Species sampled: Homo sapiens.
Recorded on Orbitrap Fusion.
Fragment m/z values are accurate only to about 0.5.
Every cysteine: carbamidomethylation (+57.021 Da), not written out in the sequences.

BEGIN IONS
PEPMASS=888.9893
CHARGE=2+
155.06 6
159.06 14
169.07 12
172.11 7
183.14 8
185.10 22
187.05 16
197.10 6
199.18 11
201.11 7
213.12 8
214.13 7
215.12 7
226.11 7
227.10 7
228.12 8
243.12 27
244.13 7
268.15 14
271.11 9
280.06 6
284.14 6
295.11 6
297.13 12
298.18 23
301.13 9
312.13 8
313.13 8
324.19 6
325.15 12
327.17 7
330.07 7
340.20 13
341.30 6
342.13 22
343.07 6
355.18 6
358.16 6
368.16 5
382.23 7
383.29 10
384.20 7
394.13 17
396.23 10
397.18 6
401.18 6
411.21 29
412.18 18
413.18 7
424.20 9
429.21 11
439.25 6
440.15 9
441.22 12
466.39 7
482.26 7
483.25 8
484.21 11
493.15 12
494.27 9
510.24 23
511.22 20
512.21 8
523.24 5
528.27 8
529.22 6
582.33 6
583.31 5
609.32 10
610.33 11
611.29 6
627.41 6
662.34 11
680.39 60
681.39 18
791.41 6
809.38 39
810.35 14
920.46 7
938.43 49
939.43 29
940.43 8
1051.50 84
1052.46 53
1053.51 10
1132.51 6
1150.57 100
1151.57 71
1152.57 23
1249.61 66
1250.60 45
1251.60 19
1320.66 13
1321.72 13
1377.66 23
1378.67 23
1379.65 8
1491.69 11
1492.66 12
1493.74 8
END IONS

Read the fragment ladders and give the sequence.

The precursor sits at m/z 888.9893 with charge 2+, so the neutral mass is 1775.964 Da.

y ions: C-terminus first, starting mass water plus a proton (19.018):
y? 185.10: +166.08 = a stretch that the mass alone does not identify
y? 298.18: +113.08 = L/I
y? 484.21: +186.03 = a gap, perhaps W, or A + D, or E + G, or S + V
y? 583.31: +99.10 = V
y? 680.39: +97.08 = P
y? 809.38: +128.99 = E
y? 938.43: +129.05 = E
y? 1051.50: +113.07 = L/I
y? 1150.57: +99.07 = V
y? 1249.61: +99.04 = V
y? 1320.66: +71.05 = A
y? 1377.66: +57.00 = G
y? 1491.69: +114.03 = N
From the last y ion up to MH+: 285.28 = a gap, perhaps E + R, or V + W

From a start of one proton (1.007), the b ions read from the N-terminal end:
b? 187.05: +186.04 = a gap, perhaps W, or A + D, or E + G, or S + V
b? 528.27: +341.22 = a stretch that the mass alone does not identify
b? 627.41: +99.14 = V

Between the cleavages of b 187.05 and y 1491.69, by the precursor mass: 99.24 = V

Result: (186.04 Da)VNGAVVLEEPV(186.03 Da)L(166.08 Da), incomplete where a mass is shown. I and L are not distinguished.

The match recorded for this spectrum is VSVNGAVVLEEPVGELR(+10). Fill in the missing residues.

186.04 Da is VS, whose residues add up to 186.100.
186.03 Da is GE, whose residues add up to 186.064.
166.08 Da is R(+10), whose residues add up to 166.109.
Whole peptide: calculated 1775.966 Da, measured 1775.964.

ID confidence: 99%
Fragment annotation: 185.10 (y1 +R(+10)) | 298.18 (y2 +L) | 484.21 (y4 +GE) | 583.31 (y5 +V) | 680.39 (y6 +P) | 809.38 (y7 +E) | 938.43 (y8 +E) | 1051.50 (y9 +L) | 1150.57 (y10 +V) | 1249.61 (y11 +V) | 1320.66 (y12 +A) | 1377.66 (y13 +G) | 1491.69 (y14 +N) | 187.05 (b2 +VS) | 528.27 (b6) | 627.41 (b7 +V) | 280.06 (y2-H2O) | 662.34 (y6-H2O) | 791.41 (y7-H2O) | 920.46 (y8-H2O) | 1132.51 (y10-H2O) | 169.07 (b2-H2O) | 268.15 (b3-H2O) | 382.23 (b4-H2O) | 439.25 (b5-H2O) | 440.15 (b5-NH3) | 510.24 (b6-H2O) | 609.32 (b7-H2O) | 610.33 (b7-NH3) | 159.06 (a2) | 429.21 (a5) | 681.39 (y6 13C) | 810.35 (y7 13C) | 939.43 (y8 13C) | 1052.46 (y9 13C) | 1151.57 (y10 13C) | 1250.60 (y11 13C) | 1321.72 (y12 13C) | 1378.67 (y13 13C) | 1492.66 (y14 13C)